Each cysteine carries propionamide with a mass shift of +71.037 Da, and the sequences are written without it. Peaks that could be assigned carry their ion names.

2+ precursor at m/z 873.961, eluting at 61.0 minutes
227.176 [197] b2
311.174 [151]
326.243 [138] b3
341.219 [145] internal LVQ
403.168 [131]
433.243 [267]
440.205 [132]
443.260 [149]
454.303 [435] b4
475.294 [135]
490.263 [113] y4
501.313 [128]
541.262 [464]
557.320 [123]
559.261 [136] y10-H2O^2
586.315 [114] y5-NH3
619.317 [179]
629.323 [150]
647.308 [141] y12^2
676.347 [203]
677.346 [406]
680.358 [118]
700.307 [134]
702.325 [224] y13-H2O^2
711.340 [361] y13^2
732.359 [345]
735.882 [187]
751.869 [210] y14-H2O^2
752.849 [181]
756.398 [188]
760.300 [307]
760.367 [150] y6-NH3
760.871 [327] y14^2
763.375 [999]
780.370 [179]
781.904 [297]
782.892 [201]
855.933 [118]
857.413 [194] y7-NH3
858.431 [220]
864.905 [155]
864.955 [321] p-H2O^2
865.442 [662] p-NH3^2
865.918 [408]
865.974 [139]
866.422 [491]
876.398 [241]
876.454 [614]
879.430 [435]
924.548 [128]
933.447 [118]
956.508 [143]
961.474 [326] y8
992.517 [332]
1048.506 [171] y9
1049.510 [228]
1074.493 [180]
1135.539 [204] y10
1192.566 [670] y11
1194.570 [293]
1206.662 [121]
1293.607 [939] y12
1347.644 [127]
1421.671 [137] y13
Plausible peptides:
1. LLVQTGSSSPCLDLSR 99%
Formula: C73H127N21O26S
Calculated mass: 1745.8982 Da
Cleavages seen: 8 of 15
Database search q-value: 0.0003
Source protein: 4'-phosphopantetheine phosphatase (PANK4, Q9NVE7)
Taxon: Homo sapiens
Termini: one end was not made by the enzyme
Residues the ladder does not order: S9-L12, D13-R16

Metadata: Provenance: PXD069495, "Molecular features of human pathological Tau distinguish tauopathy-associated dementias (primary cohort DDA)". Sample origin: Homo sapiens. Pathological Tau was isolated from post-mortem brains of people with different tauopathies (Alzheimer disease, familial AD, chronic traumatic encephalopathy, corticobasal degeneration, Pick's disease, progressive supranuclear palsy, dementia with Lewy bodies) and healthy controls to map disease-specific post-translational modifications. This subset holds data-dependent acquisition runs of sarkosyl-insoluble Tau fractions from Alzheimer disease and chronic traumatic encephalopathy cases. Peptides were produced with trypsin as the protease. Tandem mass spectra were obtained on timsTOF Pro.